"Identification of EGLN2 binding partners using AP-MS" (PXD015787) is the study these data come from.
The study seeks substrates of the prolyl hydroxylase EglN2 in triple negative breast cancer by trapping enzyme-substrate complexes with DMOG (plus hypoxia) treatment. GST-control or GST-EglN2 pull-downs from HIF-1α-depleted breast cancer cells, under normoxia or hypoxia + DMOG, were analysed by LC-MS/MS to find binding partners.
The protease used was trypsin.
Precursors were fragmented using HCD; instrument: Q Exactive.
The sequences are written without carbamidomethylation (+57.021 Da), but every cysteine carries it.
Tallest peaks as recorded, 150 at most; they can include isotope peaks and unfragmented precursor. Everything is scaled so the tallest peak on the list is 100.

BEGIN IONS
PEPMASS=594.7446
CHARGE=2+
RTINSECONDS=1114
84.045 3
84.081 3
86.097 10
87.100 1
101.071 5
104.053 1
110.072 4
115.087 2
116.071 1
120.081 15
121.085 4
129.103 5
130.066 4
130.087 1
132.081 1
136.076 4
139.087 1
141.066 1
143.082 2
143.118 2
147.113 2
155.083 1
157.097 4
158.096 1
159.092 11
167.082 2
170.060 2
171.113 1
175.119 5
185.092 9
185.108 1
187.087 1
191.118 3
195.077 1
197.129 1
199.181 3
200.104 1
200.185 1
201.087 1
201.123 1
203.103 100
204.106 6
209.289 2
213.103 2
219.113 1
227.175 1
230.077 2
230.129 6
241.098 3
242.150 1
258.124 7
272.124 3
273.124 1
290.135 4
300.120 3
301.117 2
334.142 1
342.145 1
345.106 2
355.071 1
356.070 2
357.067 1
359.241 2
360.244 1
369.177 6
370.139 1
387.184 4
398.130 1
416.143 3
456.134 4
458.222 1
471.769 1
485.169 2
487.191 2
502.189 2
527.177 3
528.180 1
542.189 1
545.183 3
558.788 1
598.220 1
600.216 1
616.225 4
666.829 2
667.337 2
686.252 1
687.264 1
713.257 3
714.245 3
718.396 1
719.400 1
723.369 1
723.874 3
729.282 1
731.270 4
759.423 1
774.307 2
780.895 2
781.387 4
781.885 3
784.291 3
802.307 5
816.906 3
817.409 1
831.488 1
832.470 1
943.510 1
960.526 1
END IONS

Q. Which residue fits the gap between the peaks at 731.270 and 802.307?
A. gap=71.037; residue=alanine (A); residue mass=71.037

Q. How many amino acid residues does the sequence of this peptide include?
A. It has 12 residues.

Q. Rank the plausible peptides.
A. WAEDGGDAPSPS
Confidence: 99%
Other possibilities: none close

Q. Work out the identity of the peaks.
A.
| m/z | ion |
|---|---|
| 203.103 | y(2) |
| 290.135 | y(3) |
| 387.184 | y(4) |
| 458.222 | y(5) |
| 258.124 | b(2) |
| 502.189 | b(4) |
| 616.225 | b(6) |
| 731.270 | b(7) |
| 802.307 | b(8) |
| 185.092 | y(2)-18 |
| 272.124 | y(3)-18 |
| 369.177 | y(4)-18 |
| 598.220 | b(6)-18 |
| 713.257 | b(7)-18 |
| 784.291 | b(8)-18 |
| 230.129 | a(2) |
| 774.307 | a(8) |
| 201.087 | int AE |
| 230.077 | int DGG |
| 301.117 | int GGDA |
| 345.106 | int DGGD |
| 84.045 | immonium E-18 |
| 159.092 | immonium W |
| 204.106 | y(2) 13C |

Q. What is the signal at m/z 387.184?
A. The peak at m/z 387.184 belongs to y(4), i.e. the last 4 residues (PSPS), charge 1+.

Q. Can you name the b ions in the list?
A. b2, b4, b6, b7 and b8.

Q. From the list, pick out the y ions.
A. y2, y3, y4 and y5.